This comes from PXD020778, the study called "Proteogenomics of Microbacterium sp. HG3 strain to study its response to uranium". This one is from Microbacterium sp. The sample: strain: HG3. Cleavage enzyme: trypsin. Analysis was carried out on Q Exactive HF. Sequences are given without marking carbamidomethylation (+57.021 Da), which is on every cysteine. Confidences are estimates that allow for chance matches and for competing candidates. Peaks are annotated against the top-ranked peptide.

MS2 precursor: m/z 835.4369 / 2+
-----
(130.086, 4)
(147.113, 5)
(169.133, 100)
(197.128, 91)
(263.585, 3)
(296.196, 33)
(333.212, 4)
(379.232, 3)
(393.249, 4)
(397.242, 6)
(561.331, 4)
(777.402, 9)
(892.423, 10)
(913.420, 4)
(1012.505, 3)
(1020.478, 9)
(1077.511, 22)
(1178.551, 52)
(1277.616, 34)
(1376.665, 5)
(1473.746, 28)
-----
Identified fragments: 147.113 (y1), 333.212 (y3), 561.331 (y5), 777.402 (y7), 892.423 (y8), 1020.478 (y9), 1077.511 (y10), 1178.551 (y11), 1277.616 (y12), 1376.665 (y13), 1473.746 (y14), 197.128 (b2), 393.249 (b4), 130.086 (y1-17), 169.133 (a2), 296.196 (internal-VPV), 397.242 (internal-PVVT)
Sequences that fit:
  PVPVVTGQDSEVESVK: very high
Modified residues: none
Formula: C72H120N18O27
Error: +1.3 ppm
Precursor neutral mass: 1668.859 Da
Residues the ladder does not order: P1-V2, S10-E11, V12-E13, S14-V15